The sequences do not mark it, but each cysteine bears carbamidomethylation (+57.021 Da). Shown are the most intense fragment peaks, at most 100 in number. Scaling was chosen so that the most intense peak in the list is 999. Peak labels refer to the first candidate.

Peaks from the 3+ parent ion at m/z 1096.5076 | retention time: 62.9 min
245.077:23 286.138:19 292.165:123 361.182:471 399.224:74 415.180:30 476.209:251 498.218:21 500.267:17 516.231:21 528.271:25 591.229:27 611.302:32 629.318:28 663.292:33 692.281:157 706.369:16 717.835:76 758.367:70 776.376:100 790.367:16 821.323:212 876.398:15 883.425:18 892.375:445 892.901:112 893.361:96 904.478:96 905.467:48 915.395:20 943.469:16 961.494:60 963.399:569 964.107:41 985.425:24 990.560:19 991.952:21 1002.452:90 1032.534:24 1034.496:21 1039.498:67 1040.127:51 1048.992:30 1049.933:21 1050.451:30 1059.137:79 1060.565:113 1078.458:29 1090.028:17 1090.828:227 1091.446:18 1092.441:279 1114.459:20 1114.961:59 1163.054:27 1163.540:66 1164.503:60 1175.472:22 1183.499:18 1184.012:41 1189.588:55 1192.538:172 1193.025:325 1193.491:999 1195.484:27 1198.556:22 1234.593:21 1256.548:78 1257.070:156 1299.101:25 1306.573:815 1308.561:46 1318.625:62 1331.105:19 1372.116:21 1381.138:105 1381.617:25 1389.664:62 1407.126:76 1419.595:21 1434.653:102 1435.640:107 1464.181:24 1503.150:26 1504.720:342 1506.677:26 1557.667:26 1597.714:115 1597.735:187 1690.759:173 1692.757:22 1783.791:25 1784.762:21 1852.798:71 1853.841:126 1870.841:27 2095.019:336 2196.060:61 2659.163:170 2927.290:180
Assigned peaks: 361.182 y(3)+ | 476.209 y(4)+ | 591.229 y(5)+ | 692.281 y(6)+ | 821.323 y(7)+ | 892.375 y(8)+ | 963.399 y(9)+ | 1092.441 y(10)+ | 1193.491 y(11)+ | 1306.573 y(12)+ | 1434.653 y(13)+ | 717.835 y(13)++ | 1597.735 y(14)+ | 1783.791 y(16)+ | 985.425 y(18)++ | 1114.459 y(20)++ | 1192.538 y(22)++ | 1256.548 y(23)++ | 2659.163 y(24)+ | 399.224 b(4)+ | 528.271 b(5)+ | 629.318 b(6)+ | 776.376 b(7)+ | 904.478 b(8)+ | 961.494 b(9)+ | 1060.565 b(10)+ | 1189.588 b(11)+ | 1389.664 b(13)+ | 1504.720 b(14)+ | 1690.759 b(16)+ | 1853.841 b(17)+ | 2095.019 b(19)+ | 2196.060 b(20)+ | 1163.054 b(21)++ | 1198.556 b(22)++ | 2927.290 b(27)+ | 1464.181 b(27)++ | 1175.472 y(11)-H2O+ | 790.367 y(14)-H2O++ | 1183.499 y(22)-H2O++ | 1184.012 y(22)-NH3++ | 1372.116 y(25)-NH3++ | 611.302 b(6)-H2O+ | 758.367 b(7)-H2O+ | 1039.498 b(19)-NH3++ | 1090.028 b(20)-NH3++ | 500.267 a(5)+ | 1090.828 precursor-NH3+++ | 245.077 int. DE | 286.138 int. GLD | 292.165 int. YK | 415.180 int. GLDE
ID: LGLDETFKGVEEADGEYKLTEAAETDDGER
Certainty: 99%
Modifications: none
Monoisotopic mass: 3286.5001 Da
Precursor mass error: +0.3 ppm
Bond coverage: 23 of 29
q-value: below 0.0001
Neutral mass: 3286.501 Da
Order taken from the database: L1-D4, G15-E16, G28-R30

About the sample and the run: In terms of species, the sample is from Sordaria macrospora. Conditions of this sample: strain: R19027 (wild type); genotype: wild type; genome: PRJNA391581; material: mycelium; time: 7 days; medium: BMM liquid medium; method: trypsin digestion, pH 8. The proteins were cleaved with trypsin.